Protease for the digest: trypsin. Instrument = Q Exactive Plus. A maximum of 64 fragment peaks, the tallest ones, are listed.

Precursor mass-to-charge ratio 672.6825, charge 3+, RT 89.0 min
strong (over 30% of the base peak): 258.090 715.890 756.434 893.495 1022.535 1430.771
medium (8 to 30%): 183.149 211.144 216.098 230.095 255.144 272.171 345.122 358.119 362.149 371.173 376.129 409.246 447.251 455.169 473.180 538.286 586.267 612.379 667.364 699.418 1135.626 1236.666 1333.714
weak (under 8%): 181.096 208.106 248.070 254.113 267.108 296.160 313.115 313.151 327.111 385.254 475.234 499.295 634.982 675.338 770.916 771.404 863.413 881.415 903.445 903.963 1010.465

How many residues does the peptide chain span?
A total of 18 residues.

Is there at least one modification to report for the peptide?
Yes. Present: carbamidomethylation on C3.

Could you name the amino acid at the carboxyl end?
It is arginine (R).

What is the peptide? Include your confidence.
#1 IPC[+57.0215]SQPPTIEHGSINLPR, probability 99%

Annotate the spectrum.
272.171 [y2], 385.254 [y3], 499.295 [y4], 612.379 [y5], 699.418 [y6], 756.434 [y7], 893.495 [y8], 447.251 [y8++], 1022.535 [y9], 1135.626 [y10], 1236.666 [y11], 1333.714 [y12], 667.364 [y12++], 1430.771 [y13], 715.890 [y13++], 903.445 [y16++], 634.982 [y17+++], 211.144 [b2], 371.173 [b3], 586.267 [b5], 881.415 [b8], 255.144 [y2-NH3], 770.916 [y14-H2O++], 771.404 [y14-NH3++], 863.413 [b8-H2O], 183.149 [a2], 216.098 [int(SQ)], 230.095 [int(PC[+57.0215]-CO)], 248.070 [int(C[+57.0215]S)], 258.090 [int(PC[+57.0215])], 267.108 [int(EH)], 296.160 [int(PPT)], 313.151 [int(SQP)], 327.111 [int(PC[+57.0215]S-H2O)], 345.122 [int(PC[+57.0215]S)], 358.119 [int(C[+57.0215]SQ-H2O)], 376.129 [int(C[+57.0215]SQ)], 409.246 [int(PPTI)], 473.180 [int(PC[+57.0215]SQ)], 538.286 [int(PPTIE)]